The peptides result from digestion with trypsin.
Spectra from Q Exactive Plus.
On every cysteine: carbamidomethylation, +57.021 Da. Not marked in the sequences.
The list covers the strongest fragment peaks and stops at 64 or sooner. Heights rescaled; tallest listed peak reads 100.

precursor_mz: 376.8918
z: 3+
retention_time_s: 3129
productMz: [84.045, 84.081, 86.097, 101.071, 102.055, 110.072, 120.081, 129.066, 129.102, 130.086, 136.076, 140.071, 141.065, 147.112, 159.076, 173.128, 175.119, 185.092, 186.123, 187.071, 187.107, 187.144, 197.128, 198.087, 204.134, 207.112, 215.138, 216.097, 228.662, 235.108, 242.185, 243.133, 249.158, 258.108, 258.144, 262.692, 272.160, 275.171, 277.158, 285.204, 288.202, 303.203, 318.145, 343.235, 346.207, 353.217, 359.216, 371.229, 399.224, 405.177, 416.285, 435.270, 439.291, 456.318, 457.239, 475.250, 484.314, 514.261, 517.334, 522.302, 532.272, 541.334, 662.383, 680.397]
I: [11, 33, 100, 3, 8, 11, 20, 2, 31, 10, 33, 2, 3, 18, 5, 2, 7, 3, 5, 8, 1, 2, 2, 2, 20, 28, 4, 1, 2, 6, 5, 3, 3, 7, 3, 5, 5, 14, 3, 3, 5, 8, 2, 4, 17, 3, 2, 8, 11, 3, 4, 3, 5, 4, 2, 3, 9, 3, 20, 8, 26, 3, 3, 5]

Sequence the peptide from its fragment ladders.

From precursor m/z 376.8918 and charge 3+, the neutral mass comes to 1127.654 Da.

y series from the C-terminal end, starting value H2O + H+ (19.018):
y1 147.112: +128.094 = K
y2 204.134: +57.022 = G
y3 275.171: +71.037 = A
y4 346.207: +71.036 = A
y5 475.250: +129.043 = E
y6 532.272: +57.022 = G
Subtract the last y ion from the whole peptide (MH+): 596.39 = a gap (residues unknown)

b fragments, read from the N-terminus, starting with one proton (1.007):
b2 242.185: +241.178 = a gap that may be K + L/I (this step gives no order)
b3 371.229: +129.044 = E
b4 484.314: +113.085 = L/I

Between the cleavages of b 484.314 and y 532.272, by the precursor mass: 113.08 = L/I

Putting the steps together: [241.178]ELLGEAAGK. This is not a full sequence. Read L as L or I.

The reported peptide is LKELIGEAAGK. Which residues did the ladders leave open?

LK weighs 241.179, for the gap of 241.178.
The whole peptide comes to 1127.655 Da, against 1127.654 measured.

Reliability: 99%
What each peak is:
immonium E-H2O 84.045
immonium K-NH3 84.081
immonium L/I 86.097
internal AG-CO 101.071
immonium E 102.055
internal AG 129.066
y1-H2O+ 129.102
y1-NH3+ 130.086
y1+ 147.112
internal GE-CO 159.076
y2-H2O+ 186.123
internal GE 187.071
y2-NH3+ 187.107
y2+ 204.134
internal EL-CO 215.138
b2+ 242.185
internal EL 243.133
internal GEA 258.108
y3-NH3+ 258.144
y3+ 275.171
a3+ 343.235
y4+ 346.207
b3-H2O+ 353.217
b3+ 371.229
a4+ 456.318
y5-H2O+ 457.239
y5+ 475.250
b4+ 484.314
y6-H2O+ 514.261
y6+ 532.272